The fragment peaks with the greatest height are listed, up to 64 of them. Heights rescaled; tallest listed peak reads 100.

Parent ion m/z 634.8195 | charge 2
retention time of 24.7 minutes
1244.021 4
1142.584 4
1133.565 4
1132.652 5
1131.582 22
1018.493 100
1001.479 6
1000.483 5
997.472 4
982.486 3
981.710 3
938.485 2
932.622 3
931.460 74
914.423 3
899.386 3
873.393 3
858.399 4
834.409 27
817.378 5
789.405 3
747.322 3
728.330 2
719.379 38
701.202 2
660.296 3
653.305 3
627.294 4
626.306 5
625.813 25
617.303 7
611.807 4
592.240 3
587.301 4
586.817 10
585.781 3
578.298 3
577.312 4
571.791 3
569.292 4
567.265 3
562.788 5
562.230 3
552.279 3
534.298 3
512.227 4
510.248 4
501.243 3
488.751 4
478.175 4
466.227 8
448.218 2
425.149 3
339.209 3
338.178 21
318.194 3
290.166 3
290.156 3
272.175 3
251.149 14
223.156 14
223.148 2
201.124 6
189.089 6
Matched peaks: 1018.493 y9, 931.460 y8, 719.379 y6, 834.409 y7, 625.813 p-H2O++, 1131.582 y10, 338.178 b3, 251.149 b2, 223.156 a2, 466.227 y8++, 1001.479 y9-NH3, 201.124 int LS, 817.378 y7-NH3, 1000.483 y9-H2O, 626.306 p-NH3++, 997.472 b9, 272.175 y2, 534.298 y4, 914.423 y8-NH3, 660.296 int PDGQYV, 501.243 y9-NH3++, 448.218 int GQYV
Proposed sequence: HLSPDGQYVPR
Match confidence: almost certain
Modifications: none | Molecular formula: C56H85N17O17 | Precursor mass error: -5.1 ppm | Share of listed intensity explained: 72% | Taxon: Homo sapiens

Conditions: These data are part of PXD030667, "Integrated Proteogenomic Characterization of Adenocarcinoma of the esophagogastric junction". Sample origin: Homo sapiens. Peptides were produced with trypsin as the protease. Run on autoflex.